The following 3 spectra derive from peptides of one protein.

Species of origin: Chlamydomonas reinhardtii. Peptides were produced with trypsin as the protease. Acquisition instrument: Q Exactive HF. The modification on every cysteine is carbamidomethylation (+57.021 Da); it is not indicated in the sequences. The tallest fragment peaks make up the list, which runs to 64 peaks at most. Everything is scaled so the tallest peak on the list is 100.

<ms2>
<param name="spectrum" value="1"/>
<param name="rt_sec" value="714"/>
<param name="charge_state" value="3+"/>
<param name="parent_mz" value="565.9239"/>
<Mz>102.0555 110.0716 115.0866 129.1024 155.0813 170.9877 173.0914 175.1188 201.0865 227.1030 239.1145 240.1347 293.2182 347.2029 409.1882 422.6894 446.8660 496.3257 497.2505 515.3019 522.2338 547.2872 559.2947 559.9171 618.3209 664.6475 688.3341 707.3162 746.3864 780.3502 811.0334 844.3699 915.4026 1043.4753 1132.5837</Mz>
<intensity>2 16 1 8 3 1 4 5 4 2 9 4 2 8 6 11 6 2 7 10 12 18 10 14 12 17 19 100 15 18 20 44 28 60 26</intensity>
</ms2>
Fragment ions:
ion	m/z
y1	175.1188
y3	347.2029
y5	547.2872
y6	707.3162
y7	844.3699
y7^2+	422.6894
y8	915.4026
y10	1043.4753
y10^2+	522.2338
b2	239.1145
precursor-H2O^3+	559.9171
internal TA-H2O	155.0813
internal TA	173.0914
internal AE	201.0865
imm(E)	102.0555
imm(H)	110.0716
Interpretation: HTGDLEGAAHCAETAR [99%]

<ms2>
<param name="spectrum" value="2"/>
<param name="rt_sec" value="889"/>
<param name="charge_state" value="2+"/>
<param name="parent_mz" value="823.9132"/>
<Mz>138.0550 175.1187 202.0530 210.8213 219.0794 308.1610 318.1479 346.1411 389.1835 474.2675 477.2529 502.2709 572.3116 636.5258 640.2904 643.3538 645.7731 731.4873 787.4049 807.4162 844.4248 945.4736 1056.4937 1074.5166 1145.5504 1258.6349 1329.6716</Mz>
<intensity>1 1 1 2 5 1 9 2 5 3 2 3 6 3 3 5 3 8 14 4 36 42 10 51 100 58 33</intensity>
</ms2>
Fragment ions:
ion	m/z
y1	175.1187
y6	572.3116
y7	643.3538
y9	787.4049
y10	844.4248
y11	945.4736
y12	1074.5166
y13	1145.5504
y14	1258.6349
y15	1329.6716
b2	219.0794
b3	318.1479
b4	389.1835
b5	502.2709
Interpretation: AM[Oxidation]VALAETGGSAPSAAAR [99%]

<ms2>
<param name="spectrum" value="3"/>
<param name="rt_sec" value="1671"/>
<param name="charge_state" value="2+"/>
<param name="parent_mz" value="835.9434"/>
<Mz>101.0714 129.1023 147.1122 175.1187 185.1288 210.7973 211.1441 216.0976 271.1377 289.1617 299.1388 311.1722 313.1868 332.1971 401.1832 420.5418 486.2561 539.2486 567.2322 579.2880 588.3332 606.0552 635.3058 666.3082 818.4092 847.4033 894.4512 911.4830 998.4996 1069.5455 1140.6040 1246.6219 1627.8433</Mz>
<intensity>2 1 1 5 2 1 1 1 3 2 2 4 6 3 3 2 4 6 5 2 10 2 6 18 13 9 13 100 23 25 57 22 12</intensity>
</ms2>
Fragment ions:
ion	m/z
y1	147.1122
y5	588.3332
y8	911.4830
y9	998.4996
y10	1069.5455
y11	1140.6040
b2	185.1288
b3	313.1868
y1-H2O	129.1023
y8-NH3	894.4512
internal AQA	271.1377
internal PPENEV	666.3082
imm(Q)	101.0714
Interpretation: LAQAFAASPPENEVVK [99%]

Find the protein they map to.
Uncharacterized protein (CHLRE_06g278225v5, A0A2K3DP68).

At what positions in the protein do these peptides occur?
HTGDLEGAAHCAETAR (448-463), LAQAFAASPPENEVVK (759-774), AMVALAETGGSAPSAAAR (816-833).

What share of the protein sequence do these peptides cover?
Together they cover 50 out of 918 residues (5%).